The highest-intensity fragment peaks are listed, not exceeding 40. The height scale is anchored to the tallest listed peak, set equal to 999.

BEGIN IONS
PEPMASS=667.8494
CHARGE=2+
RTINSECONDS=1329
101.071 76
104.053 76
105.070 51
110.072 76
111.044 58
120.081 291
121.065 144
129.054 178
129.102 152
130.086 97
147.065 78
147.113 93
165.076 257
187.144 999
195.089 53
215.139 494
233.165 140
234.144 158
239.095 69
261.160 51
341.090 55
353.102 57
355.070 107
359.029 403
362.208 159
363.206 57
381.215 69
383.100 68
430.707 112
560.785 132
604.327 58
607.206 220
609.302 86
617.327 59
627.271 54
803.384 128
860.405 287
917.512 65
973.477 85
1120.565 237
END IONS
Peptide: TIFIGHGPMFSK (0.99)
Modified residues: none; Mass error: -0.8 ppm; Explained intensity: 67%; Backbone bonds with an ion: 9 of 11; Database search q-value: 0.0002; Measured neutral mass: 1333.684 Da; Stretches of unproven order: H6-G7, P8-M9
Peak identities:
m/z 104.053: immonium M
m/z 110.072: immonium H
m/z 120.081: immonium F
m/z 129.102: y_1-H2O
m/z 130.086: y_1-NH3
m/z 147.113: y_1
m/z 187.144: a_2
m/z 195.089: internal-GH
m/z 215.139: b_2
m/z 233.165: internal-IF-CO
m/z 234.144: y_2
m/z 261.160: internal-IF
m/z 362.208: b_3
m/z 363.206: y_3-H2O
m/z 381.215: y_3
m/z 430.707: y_8^2
m/z 560.785: y_10^2
m/z 609.302: y_5
m/z 617.327: y_11^2
m/z 803.384: y_7
m/z 860.405: y_8
m/z 973.477: y_9
m/z 1120.565: y_10

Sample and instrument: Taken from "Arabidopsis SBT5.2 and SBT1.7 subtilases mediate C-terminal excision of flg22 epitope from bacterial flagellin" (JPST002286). Conditions of this sample: organism: Arabidopsis thaliana; strain: Columbia; material: native 2D gel piece of submerged culture medium; genotype: wild type; medium: B5 liquid medium with 1% sucrose; extract: in-gel Lys-C/trypsin digest. The proteins had been digested by trypsin. Tandem mass spectra were obtained on Q Exactive by means of HCD fragmentation.